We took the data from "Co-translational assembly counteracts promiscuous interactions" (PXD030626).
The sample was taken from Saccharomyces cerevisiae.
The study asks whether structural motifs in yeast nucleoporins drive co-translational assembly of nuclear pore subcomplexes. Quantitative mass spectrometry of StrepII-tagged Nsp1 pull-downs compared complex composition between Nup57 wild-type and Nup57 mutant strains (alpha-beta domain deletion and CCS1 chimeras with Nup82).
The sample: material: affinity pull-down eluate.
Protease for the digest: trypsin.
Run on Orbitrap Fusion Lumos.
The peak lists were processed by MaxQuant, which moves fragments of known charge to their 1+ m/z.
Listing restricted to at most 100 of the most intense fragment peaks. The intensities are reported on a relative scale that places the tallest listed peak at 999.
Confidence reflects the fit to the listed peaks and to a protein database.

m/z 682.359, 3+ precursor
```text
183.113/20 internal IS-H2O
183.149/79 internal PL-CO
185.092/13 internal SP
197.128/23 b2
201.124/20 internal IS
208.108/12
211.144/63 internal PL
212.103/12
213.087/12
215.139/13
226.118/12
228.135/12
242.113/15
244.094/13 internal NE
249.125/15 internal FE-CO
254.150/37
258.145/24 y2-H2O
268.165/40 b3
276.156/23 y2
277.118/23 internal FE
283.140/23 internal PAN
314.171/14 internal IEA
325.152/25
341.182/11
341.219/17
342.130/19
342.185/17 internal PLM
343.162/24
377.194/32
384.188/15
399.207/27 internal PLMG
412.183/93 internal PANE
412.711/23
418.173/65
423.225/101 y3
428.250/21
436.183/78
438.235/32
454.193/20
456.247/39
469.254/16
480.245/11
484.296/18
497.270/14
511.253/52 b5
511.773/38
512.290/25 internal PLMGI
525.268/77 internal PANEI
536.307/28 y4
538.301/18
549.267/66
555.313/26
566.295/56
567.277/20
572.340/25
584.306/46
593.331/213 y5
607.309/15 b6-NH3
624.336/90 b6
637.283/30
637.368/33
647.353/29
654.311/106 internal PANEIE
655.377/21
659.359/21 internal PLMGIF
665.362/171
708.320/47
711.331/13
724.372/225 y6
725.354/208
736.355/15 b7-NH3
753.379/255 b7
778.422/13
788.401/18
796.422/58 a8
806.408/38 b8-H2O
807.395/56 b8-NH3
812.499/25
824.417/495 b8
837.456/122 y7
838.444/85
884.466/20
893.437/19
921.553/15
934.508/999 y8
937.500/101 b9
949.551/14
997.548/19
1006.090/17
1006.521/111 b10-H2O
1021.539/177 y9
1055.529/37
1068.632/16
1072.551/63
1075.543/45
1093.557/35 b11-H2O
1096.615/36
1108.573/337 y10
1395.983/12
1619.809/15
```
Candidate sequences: {"VPANEIEAISSPLMGIFEK": "confident, 98%"}
Elemental formula: C92H149N21O29S
Cleavages seen: 15 of 18
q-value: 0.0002
Protein match: Rab GDP-dissociation inhibitor (GDI1, P39958)
Precursor neutral mass: 2044.055 Da
Order not fixed by the main ion series: V1-P2, N4-E5, E18-K19